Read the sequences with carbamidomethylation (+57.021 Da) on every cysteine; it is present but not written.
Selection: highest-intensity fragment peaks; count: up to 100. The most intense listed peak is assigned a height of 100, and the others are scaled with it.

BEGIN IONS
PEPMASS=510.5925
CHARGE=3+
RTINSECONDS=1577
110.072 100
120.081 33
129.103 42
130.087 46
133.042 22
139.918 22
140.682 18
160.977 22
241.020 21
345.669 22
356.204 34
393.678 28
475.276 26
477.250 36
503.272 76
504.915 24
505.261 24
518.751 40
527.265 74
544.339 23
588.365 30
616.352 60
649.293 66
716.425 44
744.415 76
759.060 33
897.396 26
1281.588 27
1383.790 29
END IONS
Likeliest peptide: RAQFIQHGDACVK
Match confidence: secure
Alternative assignments: -
Formula: C65H104N22O19S
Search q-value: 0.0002
Annotated peaks: 110.072 [imm(H)], 744.415 [b6], 503.272 [b4], 527.265 [b9²⁺], 649.293 [y6], 616.352 [b5], 130.087 [y1-NH3], 129.103 [y1-H2O], 518.751 [b9-NH3²⁺], 477.250 [y4], 356.204 [b3], 120.081 [imm(F)], 588.365 [a5], 393.678 [y7²⁺], 475.276 [a4], 897.396 [y8-NH3], 504.915 [parent-NH3³⁺], 133.042 [imm(C(cam))]

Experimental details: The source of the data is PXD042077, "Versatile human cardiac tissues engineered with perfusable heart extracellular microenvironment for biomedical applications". Organism of origin: Sus scrofa domesticus. Conditions of this sample: material: decellularized heart extracellular matrix hydrogel. The protease here was trypsin. Spectra were recorded on Q Exactive HF using HCD fragmentation.